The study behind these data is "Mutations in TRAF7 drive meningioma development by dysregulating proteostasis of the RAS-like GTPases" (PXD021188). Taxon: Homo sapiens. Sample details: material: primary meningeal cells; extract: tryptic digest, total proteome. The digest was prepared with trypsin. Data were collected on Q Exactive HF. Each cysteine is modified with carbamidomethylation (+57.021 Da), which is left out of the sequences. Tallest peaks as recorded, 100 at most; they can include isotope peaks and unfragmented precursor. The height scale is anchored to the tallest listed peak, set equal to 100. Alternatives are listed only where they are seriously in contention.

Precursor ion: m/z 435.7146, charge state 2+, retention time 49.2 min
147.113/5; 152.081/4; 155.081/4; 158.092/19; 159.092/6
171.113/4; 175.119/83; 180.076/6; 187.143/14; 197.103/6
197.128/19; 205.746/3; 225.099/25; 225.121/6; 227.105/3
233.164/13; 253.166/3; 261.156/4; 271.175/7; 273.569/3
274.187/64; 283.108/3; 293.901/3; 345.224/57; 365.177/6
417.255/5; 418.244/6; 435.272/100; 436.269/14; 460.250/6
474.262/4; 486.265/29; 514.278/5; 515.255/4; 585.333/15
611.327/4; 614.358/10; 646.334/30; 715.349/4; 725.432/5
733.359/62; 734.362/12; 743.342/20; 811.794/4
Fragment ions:
m/z 175.119: y1+ +R
m/z 345.224: y3+ +GL
m/z 460.250: y4+ +D
m/z 646.334: y5+ +W
m/z 733.359: y6+ +S
m/z 225.099: b2+ +HS
m/z 158.092: y1-NH3+
m/z 271.175: y2-NH3+
m/z 715.349: y6-H2O+
m/z 283.108: b5-H2O++
m/z 197.103: a2+
m/z 171.113: int(GL)
m/z 159.092: imm(W)
m/z 734.362: y6+ 13C
Ranked matches:
1. HSWDGLR, almost certain
Mods: none
Molecular formula: C38H55N13O11
Precursor mass error: +0.3 ppm
Matched intensity: 46%
Cleavages seen: 5 of 6
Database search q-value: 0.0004
Protein's organism: Homo sapiens